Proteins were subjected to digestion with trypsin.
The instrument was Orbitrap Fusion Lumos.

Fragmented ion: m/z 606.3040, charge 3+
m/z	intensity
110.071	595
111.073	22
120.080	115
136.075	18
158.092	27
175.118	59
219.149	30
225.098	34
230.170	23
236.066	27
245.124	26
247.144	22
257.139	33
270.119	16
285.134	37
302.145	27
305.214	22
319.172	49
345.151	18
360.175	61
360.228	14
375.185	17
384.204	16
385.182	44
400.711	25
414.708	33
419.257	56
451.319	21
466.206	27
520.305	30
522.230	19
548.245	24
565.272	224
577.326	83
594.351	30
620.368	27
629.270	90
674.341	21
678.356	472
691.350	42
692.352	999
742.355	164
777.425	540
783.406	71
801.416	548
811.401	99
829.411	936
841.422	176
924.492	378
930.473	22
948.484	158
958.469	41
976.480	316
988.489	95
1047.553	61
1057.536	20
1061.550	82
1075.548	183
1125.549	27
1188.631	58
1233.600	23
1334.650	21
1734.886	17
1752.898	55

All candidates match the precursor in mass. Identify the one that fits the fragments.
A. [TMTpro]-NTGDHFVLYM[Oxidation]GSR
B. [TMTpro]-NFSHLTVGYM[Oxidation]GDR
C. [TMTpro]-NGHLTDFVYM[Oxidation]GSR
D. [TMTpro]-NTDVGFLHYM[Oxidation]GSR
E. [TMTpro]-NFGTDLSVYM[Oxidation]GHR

Answer: A
How many b and y ions match? 16 for A, 2 for B, 6 for C, 7 for D and 2 for E.

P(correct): 99%
Interpreted peaks: 175.118 -> y1+ +R | 319.172 -> y3+ +GS | 466.206 -> y4+ +M[Oxidation] | 629.270 -> y5+ +Y | 742.355 -> y6+ +L | 841.422 -> y7+ +V | 988.489 -> y8+ +F | 1125.549 -> y9+ +H | 419.257 -> b1+ +[TMTpro]-N | 520.305 -> b2+ +T | 577.326 -> b3+ +G | 692.352 -> b4+ +D | 829.411 -> b5+ +H | 976.480 -> b6+ +F | 1075.548 -> b7+ +V | 1188.631 -> b8+ +L | 158.092 -> y1-NH3+ | 245.124 -> y2-NH3+ | 302.145 -> y3-NH3+ | 565.272 -> y5-CH4SO+ | 678.356 -> y6-CH4SO+ | 777.425 -> y7-CH4SO+ | 924.492 -> y8-CH4SO+ | 1061.550 -> y9-CH4SO+ | 1233.600 -> y11-CH4SO+ | 1334.650 -> y12-CH4SO+ | 674.341 -> b4-H2O+ | 811.401 -> b5-H2O+ | 958.469 -> b6-H2O+ | 1057.536 -> b7-H2O+ | 801.416 -> a5+ | 948.484 -> a6+ | 1047.553 -> a7+ | 219.149 -> internal FV-CO | 247.144 -> internal FV | 257.139 -> internal HF-CO | 285.134 -> internal HF | 360.228 -> internal FVL | 384.204 -> internal HFV | 110.071 -> imm(H) | 120.080 -> imm(F) | 136.075 -> imm(Y) | 305.214 -> cleaved tag | 111.073 -> imm(H) 13C